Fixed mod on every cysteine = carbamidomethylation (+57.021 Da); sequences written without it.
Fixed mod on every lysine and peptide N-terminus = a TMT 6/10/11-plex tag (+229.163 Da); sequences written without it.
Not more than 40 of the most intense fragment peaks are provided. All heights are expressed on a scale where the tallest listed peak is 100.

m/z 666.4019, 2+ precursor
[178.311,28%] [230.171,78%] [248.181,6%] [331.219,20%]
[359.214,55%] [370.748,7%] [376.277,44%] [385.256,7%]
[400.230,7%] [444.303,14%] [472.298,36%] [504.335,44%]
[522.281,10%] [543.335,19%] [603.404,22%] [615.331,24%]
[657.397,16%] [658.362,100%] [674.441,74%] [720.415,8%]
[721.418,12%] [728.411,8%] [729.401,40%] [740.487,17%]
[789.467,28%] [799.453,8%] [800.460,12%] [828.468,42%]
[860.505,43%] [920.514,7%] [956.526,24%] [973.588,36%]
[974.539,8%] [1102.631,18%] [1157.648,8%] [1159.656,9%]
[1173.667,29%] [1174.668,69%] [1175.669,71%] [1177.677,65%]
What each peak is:
ion	m/z
y1 +K	376.28
y2 +Q	504.34
y3 +V	603.40
y4 +A	674.44
y5 +D	789.47
y6 +A	860.51
y7 +I	973.59
b1 +E	359.21
b2 +I	472.30
b3 +A	543.34
b4 +D	658.36
b5 +A	729.40
b6 +V	828.47
b7 +Q	956.53
a1	331.22
a2	444.30
precursor-H2O²⁺	657.40
intact tag	230.17
What it could be: {"EIADAVQK": "99%"}
Calculated mass: 1330.7862 Da
Error: +2.3 ppm
Matched intensity: 63%
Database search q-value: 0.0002
Order not shown by the fragments: none
Probably mixed in: AAQDIAAADM[+15.9949]APTHPIR, charge 3, m/z 665.35; its peaks: y3 385.26, b4 615.33, y6 720.42, b5 728.41, b6 799.45

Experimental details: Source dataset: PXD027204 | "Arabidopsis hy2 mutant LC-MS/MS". Organism: Arabidopsis thaliana. Sample details: strain: Col-4; material: seedlings; genotype: wild type; medium: half-strength Murashige and Skoog, 1% sucrose, agar; fraction: 5. The enzyme used for digestion was trypsin. Fragmentation was carried out by HCD, with Orbitrap Fusion Lumos as the instrument.